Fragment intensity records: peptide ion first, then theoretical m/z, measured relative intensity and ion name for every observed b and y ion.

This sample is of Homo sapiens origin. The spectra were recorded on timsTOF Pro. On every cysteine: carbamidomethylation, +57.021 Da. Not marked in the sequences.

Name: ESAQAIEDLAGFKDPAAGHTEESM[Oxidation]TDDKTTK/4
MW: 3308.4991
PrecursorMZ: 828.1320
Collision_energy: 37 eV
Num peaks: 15
349.208 100 y3
416.178 35 b4
477.303 33 y4
487.215 47 b5
592.330 60 y5
707.357 73 y6
808.405 75 y7
917.910 93 y17^2
1070.003 59 b21^2
1113.005 73 y20^2
1141.516 48 y21^2
1177.034 44 y22^2
1251.558 81 b24^2
1300.557 35 y11
1355.611 72 y25^2

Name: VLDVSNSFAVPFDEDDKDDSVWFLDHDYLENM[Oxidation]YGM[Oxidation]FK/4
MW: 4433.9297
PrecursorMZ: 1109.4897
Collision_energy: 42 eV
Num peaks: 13
328.187 68 b3
427.255 58 b4
441.217 26 y3
498.238 12 y4
514.287 44 b5
628.330 35 b6
661.301 50 y5
715.362 21 b7
862.430 100 b8
1032.536 57 b10
1098.484 50 b20^2
1164.011 36 y18^2
1442.597 33 y11

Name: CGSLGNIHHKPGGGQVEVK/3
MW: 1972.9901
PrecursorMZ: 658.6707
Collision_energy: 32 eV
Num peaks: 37
218.059 23 b2
246.181 15 y2
305.091 51 b3
375.224 18 y3
418.175 17 b4
435.738 67 y9^2
474.292 27 y4
475.197 24 b5
488.725 12 b9^2
499.785 18 y10^2
552.772 79 b10^2
568.315 51 y11^2
589.240 13 b6
601.298 46 b11^2
602.351 3 y5
629.809 12 b12^2
636.844 38 y12^2
686.831 13 b14^2
693.386 10 y13^2
702.324 8 b7
716.394 31 y7
750.408 12 y14^2
750.860 22 b15^2
773.415 34 y8
778.918 51 y15^2
835.460 36 y16^2
839.383 9 b8
864.915 30 b17^2
870.468 100 y9
878.976 58 y17^2
907.487 33 y18^2
914.450 15 b18^2
976.442 17 b9
998.563 22 y10
1104.537 12 b10
1135.622 3 y11
1272.681 12 y12

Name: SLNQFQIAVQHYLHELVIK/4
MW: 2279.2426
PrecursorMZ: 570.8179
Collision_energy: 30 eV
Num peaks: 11
260.197 75 y2
576.332 74 y9^2
590.293 23 b5
601.392 39 y5
715.365 40 b12^2
725.414 100 y12^2
738.451 48 y6
781.956 34 y13^2
919.520 64 y15^2
1014.598 29 y8
1151.657 12 y9

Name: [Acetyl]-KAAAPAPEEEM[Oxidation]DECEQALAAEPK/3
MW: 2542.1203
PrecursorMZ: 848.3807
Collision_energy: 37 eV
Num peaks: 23
244.166 57 y2
313.187 67 b3
373.208 41 y3
384.224 57 b4
444.245 55 y4
481.277 65 b5
515.282 34 y5
552.314 26 b6
558.771 97 y10^2
592.269 22 b11^2
628.366 35 y6
649.367 39 b7
680.806 62 y12^2
699.404 54 y7
714.303 42 b13^2
778.409 100 b8
827.462 27 y8
907.452 45 b9
956.505 10 y9
996.414 56 y17^2
1036.495 76 b10
1116.535 49 y10
1427.599 22 b13